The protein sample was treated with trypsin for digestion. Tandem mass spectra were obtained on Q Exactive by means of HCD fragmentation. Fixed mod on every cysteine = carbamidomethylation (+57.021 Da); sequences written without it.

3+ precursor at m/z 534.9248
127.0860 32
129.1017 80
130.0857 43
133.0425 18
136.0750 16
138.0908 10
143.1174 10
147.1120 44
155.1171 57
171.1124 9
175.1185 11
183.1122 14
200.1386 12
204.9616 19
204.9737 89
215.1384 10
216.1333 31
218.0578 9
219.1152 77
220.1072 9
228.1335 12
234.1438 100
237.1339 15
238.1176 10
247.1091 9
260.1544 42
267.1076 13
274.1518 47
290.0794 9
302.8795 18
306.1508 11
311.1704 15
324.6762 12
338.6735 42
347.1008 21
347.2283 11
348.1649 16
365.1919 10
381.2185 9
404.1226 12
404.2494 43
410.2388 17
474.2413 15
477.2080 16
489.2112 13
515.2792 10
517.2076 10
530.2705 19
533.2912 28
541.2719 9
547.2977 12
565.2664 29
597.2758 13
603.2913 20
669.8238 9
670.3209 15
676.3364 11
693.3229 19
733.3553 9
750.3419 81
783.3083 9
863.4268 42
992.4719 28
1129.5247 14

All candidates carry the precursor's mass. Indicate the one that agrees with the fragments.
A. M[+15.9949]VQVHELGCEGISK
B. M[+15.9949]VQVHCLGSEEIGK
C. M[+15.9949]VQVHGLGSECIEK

M[+15.9949]VQVHELGCEGISK, option A. b and y ions that find a matching peak: 14 for A, 7 for B and 7 for C.

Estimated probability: 0.99
Peak labels:
147.11  y1
234.14  y2
347.23  y3
404.25  y4
533.29  y5
693.32  y6
750.34  y7
863.43  y8
992.47  y9
1129.52  y10
565.27  y10^2+
247.11  b2
474.24  b4
306.15  b5^2+
129.10  y1-H2O
130.09  y1-NH3
216.13  y2-H2O
515.28  y5-H2O
669.82  y12-H2O^2+
670.32  y12-NH3^2+
183.11  b2-CH4SO
311.17  b3-CH4SO
410.24  b4-CH4SO
547.30  b5-CH4SO
676.34  b6-CH4SO
219.12  a2
143.12  int(LG-CO)
171.11  int(LG)
200.14  int(VQ-CO)
218.06  int(GC)
228.13  int(VQ)
237.13  int(VH)
267.11  int(HE)
290.08  int(CE)
347.10  int(GCE)
365.19  int(QVH)
404.12  int(GCEG)
133.04  Imm-C(cam)